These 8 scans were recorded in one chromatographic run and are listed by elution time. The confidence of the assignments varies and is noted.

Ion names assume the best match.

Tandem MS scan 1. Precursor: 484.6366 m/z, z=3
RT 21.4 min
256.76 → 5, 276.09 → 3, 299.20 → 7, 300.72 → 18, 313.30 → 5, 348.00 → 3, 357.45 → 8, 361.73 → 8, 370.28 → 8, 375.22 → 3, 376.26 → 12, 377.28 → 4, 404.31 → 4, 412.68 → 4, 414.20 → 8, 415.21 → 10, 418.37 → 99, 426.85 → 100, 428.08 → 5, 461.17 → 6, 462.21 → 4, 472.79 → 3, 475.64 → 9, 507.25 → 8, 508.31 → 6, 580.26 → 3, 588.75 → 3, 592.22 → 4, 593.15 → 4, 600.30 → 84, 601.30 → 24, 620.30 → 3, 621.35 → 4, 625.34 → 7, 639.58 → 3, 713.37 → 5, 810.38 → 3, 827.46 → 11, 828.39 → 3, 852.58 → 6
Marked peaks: y2 +TR 276.09 | y5 +PNL 600.30 | y5++ 300.72 | y6 +L 713.37 | y6++ 357.45 | y7 +N 827.46 | y7++ 414.20 | b2 +K(tmt)G 415.21 | b3++ +P 256.76 | b4 +L 625.34 | b4++ 313.30 | b5++ +N 370.28 | b6 +L 852.58 | b6++ 426.85 | b7++ +P 475.64 | b9++ +NL 588.75 | b10++ +T 639.58 | y7-NH3 810.38 | y5 iso1 601.30 | y7 iso1 828.39
Proposed peptide: K(tmt)GPLNLPNLTR - 90% or (tmt)-KGPLNLPNLTR - 5%
Calculated monoisotopic mass: 1450.8823 Da | Source protein: Phosphopentomutase (deoB, P0A6K8) | Protein positions: 48-58

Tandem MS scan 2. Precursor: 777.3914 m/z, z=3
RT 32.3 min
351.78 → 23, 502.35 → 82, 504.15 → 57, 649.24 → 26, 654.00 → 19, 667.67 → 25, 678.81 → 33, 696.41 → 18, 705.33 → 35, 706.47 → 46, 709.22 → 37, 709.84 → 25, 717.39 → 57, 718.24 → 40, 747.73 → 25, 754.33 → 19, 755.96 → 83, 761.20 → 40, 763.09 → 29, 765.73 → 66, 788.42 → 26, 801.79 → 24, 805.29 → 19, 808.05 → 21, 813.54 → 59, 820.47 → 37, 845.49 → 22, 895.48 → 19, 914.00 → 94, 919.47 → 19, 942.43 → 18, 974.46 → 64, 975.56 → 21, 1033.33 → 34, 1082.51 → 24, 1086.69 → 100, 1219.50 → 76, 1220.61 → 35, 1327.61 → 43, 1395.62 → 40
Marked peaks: y6 705.33 | y7 +D 820.47 | y8 +V 919.47 | y11 +GEN 1219.50 | y12++ +H 678.81 | b4 717.39 | b5 +A 788.42 | b6 +W 974.46 | b9++ +HGE 649.24 | b10++ +N 706.47 | b11++ +V 755.96 | b12++ +D 813.54 | b6 iso1 975.56 | y11 iso1 1220.61
Proposed peptide: (tmt)-QMLDAWHGENVDTSLTQR - 90%
Calculated monoisotopic mass: 2329.1324 Da | Source protein: 2-dehydro-3-deoxygluconokinase (kdgK, P37647) | Protein positions: 62-79

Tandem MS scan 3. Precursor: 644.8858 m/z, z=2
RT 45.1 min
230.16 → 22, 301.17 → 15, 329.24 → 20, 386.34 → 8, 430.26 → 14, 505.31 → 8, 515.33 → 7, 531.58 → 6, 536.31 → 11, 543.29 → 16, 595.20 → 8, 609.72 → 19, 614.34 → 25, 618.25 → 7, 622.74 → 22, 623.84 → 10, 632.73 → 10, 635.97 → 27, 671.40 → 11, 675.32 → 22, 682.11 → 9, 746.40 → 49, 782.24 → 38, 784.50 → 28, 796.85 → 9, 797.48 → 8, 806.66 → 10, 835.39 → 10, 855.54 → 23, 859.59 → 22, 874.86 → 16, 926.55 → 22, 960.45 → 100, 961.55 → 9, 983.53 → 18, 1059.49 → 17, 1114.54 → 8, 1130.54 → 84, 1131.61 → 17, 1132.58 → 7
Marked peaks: y5 505.31 | y6 +I 618.25 | y7 +G 675.32 | y8 +A 746.40 | y9 +I 859.59 | y10 +T 960.45 | b1 +(tmt)-V 329.24 | b2 +T 430.26 | b3 +I 543.29 | b4 +A 614.34 | b5 +G 671.40 | b6 +I 784.50 | b7 +A 855.54 | b8 +A 926.55 | b9 +G 983.53 | b10 +M 1114.54 | a1 301.17 | a3 515.33 | precursor-H2O++ 635.97 | y10 iso1 961.55
Proposed peptide: (tmt)-VTIAGIAAGMR - 99%
Calculated monoisotopic mass: 1287.7536 Da | Source protein: Phosphoenolpyruvate carboxylase (ppc, Q8X743) | Protein positions: 870-880

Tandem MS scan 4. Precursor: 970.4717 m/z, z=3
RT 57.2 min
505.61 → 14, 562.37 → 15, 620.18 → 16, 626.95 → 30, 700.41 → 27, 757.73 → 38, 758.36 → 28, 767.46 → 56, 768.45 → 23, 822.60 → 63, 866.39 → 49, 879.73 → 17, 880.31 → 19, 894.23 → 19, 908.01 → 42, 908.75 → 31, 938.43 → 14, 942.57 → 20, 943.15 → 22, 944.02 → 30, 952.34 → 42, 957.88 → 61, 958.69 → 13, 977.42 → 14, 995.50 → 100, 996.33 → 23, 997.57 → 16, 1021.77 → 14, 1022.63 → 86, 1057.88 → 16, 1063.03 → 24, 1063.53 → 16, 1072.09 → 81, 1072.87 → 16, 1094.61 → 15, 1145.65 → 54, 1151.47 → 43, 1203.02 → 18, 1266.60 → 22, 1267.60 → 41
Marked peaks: y3 +DEK(tmt) 620.18 | y4 +F 767.46 | y5 +V 866.39 | y6 +E 995.50 | y7 +V 1094.61 | y8 +G 1151.47 | y9 +N(deam) 1266.60 | y13++ 894.23 | b8++ 562.37 | b9++ +E 626.95 | b10++ +F 700.41 | b11++ +D 757.73 | b12++ +E 822.60 | b13++ +N(deam) 880.31 | b14++ +G 908.75 | b15++ +V 957.88 | b16++ +E 1022.63 | b17++ +V 1072.09 | b18++ +F 1145.65 | b19++ +D 1203.02 | b20++ +E 1267.60 | y6-H2O 977.42 | b17-H2O++ 1063.03 | y4 iso1 768.45 | y6 iso1 996.33
Proposed peptide: (tmt)-VHDLNEDAEFDEN(deam)GVEVFDEK(tmt) - 95%
Calculated monoisotopic mass: 2908.3656 Da | Source protein: RNA polymerase sigma factor RpoS (rpoS, P13445) | Protein positions: 8-28

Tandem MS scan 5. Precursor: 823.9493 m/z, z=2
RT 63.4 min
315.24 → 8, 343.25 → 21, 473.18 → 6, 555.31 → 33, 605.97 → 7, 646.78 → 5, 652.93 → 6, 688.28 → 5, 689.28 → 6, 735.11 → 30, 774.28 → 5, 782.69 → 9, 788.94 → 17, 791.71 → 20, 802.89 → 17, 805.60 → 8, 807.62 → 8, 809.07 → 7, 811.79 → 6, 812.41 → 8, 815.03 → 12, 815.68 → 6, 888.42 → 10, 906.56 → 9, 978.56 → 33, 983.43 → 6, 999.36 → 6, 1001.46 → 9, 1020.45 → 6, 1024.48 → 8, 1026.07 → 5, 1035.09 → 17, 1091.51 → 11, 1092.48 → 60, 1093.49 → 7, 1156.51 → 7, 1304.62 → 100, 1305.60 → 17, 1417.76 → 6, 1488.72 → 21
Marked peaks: y7 978.56 | y8 +N 1092.48 | y10 +PD 1304.62 | y10++ 652.93 | b1 +(tmt)-L 343.25 | b3 +PD 555.31 | b5 +NI 782.69 | b7 +NQ 1024.48 | a1 315.24 | precursor-H2O++ 815.03 | y8 iso1 1093.49 | y10 iso1 1305.60
Proposed peptide: (tmt)-LPDNINQWYVR - 99%
Calculated monoisotopic mass: 1645.8779 Da | Source protein: Multidrug resistance protein MdtF (mdtF, Q8X3J5) | Protein positions: 780-790

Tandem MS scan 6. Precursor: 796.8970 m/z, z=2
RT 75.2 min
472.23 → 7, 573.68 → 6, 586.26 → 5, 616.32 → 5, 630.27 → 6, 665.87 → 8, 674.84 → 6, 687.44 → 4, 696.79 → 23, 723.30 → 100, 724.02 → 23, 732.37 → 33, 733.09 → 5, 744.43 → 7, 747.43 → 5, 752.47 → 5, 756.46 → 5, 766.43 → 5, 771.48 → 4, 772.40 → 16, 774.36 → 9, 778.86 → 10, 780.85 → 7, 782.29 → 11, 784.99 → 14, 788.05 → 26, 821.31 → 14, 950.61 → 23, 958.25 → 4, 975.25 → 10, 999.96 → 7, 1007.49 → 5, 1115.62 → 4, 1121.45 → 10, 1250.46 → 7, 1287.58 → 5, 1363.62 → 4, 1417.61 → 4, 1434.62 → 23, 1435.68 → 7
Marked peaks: y8 821.31 | y9 +W 1007.49 | y10 +N 1121.45 | y11 +E 1250.46 | b2 +(tmt)-LE 472.23 | b3 +N 586.26 | b4 +W 772.40 | a4 744.43 | a11 1417.61 | precursor-H2O++ 788.05
Proposed peptide: (tmt)-LENWPPASIADE, carrying a sodium ion in place of a proton (+21.982 Da) at an undetermined site - 40% or something else - 60%

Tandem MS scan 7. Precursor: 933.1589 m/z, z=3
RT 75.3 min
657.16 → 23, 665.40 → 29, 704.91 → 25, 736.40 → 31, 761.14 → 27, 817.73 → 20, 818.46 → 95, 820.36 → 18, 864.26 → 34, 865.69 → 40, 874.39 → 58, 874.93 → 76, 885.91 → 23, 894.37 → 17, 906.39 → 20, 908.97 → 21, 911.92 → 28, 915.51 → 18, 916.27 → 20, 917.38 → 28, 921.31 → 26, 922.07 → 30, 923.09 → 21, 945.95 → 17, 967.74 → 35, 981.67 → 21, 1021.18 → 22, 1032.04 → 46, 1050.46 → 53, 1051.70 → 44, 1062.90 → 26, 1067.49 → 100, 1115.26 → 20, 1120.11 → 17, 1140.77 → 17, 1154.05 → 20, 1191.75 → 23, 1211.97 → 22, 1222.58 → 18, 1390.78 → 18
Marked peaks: y4 665.40 | y5 +A 736.40 | y6 +Q 864.26 | y7 +W 1050.46 | y10 +LNL 1390.78 | b4 657.16 | b12++ 761.14 | b13++ +N 817.73 | b14++ +L 874.93 | b15++ +W 967.74 | b17++ +QA 1067.49 | b19++ +SS 1154.05 | b20++ +D 1211.97 | a6 894.37
Proposed peptide: (tmt)-AQIDQHIADGELNLWQASSDK(tmt) - 99%
Calculated monoisotopic mass: 2796.4448 Da | Source protein: L-glyceraldehyde 3-phosphate reductase (gpr, Q8X529) | Protein positions: 326-346

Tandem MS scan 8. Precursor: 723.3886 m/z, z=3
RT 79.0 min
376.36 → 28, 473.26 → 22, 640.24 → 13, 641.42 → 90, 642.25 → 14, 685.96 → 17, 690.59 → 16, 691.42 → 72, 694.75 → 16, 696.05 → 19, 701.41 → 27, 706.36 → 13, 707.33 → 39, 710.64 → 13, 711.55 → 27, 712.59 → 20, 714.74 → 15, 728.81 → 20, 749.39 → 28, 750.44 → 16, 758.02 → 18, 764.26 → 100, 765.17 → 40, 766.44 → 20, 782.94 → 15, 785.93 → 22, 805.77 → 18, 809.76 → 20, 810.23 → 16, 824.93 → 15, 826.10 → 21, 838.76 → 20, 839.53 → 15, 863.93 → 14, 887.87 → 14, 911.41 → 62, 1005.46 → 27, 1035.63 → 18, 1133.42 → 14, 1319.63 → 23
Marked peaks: y1 +K(tmt) 376.36 | y2 +P 473.26 | y4 +PA 641.42 | y7 +WHA 1035.63 | y12++ 782.94 | b9 1319.63 | b10++ +H 728.81 | b11++ +A 764.26 | a4 707.33 | y4 iso1 642.25
Proposed peptide: (tmt)-C(cam)VN(deam)MVADLWHAPAPK(tmt) - 90%
Calculated monoisotopic mass: 2167.1324 Da

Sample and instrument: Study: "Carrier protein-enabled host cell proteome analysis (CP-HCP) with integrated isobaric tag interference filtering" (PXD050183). Derived from Escherichia coli. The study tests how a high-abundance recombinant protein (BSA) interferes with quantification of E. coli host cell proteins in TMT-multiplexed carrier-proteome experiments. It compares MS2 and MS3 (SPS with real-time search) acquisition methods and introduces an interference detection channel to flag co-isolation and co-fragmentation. The digest was prepared with trypsin. Acquired on Orbitrap Fusion with CID. Expect fragment mass errors of up to 0.5 m/z.